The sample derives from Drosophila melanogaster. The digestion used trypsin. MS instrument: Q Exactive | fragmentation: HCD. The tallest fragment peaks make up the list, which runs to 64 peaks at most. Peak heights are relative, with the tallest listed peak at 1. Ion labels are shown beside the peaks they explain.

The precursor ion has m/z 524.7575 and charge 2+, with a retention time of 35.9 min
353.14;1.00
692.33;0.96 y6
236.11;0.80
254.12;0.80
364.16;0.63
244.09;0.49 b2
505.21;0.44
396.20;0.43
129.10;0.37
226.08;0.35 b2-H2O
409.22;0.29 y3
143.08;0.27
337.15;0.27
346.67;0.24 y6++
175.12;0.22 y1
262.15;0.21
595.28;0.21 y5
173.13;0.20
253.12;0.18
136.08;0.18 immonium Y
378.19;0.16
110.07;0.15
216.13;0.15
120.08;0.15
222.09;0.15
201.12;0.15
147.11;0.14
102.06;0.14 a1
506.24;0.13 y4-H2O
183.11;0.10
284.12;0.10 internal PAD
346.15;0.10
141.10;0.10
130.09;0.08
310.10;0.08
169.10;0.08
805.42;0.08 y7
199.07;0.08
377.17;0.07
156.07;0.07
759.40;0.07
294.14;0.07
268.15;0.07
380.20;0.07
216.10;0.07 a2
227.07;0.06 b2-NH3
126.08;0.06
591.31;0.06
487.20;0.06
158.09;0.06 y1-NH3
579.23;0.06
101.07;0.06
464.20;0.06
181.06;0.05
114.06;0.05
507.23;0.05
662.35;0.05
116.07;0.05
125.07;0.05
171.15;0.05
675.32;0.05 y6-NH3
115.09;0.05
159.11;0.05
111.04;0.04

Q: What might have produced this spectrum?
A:
- ENLPADYAR (confident)

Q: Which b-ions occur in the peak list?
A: b2.

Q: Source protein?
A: Pre-rRNA-processing protein TSR1 homolog (Tsr1, Q9VP47), residues 523 to 531.

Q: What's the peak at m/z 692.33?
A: The peak at m/z 692.33 is the ion y6, which here means the last 6 residues (PADYAR), charge 1+.